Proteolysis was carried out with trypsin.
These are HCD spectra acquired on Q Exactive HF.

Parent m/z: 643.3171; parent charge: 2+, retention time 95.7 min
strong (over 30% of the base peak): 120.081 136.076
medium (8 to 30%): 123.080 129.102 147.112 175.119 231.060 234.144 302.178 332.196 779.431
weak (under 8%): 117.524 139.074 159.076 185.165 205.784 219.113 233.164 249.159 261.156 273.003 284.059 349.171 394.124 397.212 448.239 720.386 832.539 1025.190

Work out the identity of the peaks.
120.081 → Imm-F
129.102 → y1-H2O
136.076 → Imm-Y
147.112 → y1
219.113 → AF internal
231.060 → b2
234.144 → y2
332.196 → LAF internal
349.171 → y3
394.124 → b3
448.239 → y4
779.431 → y7

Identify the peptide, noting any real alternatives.
DDYLAFLVDSK (99%)

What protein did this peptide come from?
Heme oxygenase (PTTT1_LOCUS25981, A0A8J9T710), residues 92 to 102.

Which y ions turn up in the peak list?
y1, y2, y3, y4 and y7.

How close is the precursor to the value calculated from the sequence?
The expected m/z is 643.3192, making the error -3.2 ppm.